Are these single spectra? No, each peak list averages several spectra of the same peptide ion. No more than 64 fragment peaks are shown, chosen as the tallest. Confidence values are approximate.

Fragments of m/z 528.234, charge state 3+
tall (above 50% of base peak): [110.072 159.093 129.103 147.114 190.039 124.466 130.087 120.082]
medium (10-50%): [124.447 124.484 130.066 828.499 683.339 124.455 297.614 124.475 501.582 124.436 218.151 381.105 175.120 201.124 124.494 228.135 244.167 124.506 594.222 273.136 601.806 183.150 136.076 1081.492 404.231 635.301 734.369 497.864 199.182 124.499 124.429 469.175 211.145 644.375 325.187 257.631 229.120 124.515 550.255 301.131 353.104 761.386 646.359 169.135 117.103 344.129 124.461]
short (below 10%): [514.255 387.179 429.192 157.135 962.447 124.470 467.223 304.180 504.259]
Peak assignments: imm H 110.072; imm W 159.093; y1-H2O 129.103; y1 147.114; y1-NH3 130.087; b4^2+ 297.614; y2 218.151; y2-NH3 201.124; b4 594.222; y10^2+ 601.806; imm Y 136.076; y3 404.231; b7^2+ 469.175; a2 353.104; y6 761.386; y5 646.359; internal PMD 344.129
Best match: HY[+79.9663]GRPMDIEWAK (very high)
From protein: Phosphoenolpyruvate synthase (ppsA, P23538); Location: 312-323; Residues whose order the peaks leave open: H1-Y2, G3-R4, P5-M6, I8-E9

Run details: The sample is from Escherichia coli. The experiment used HCD for fragmentation.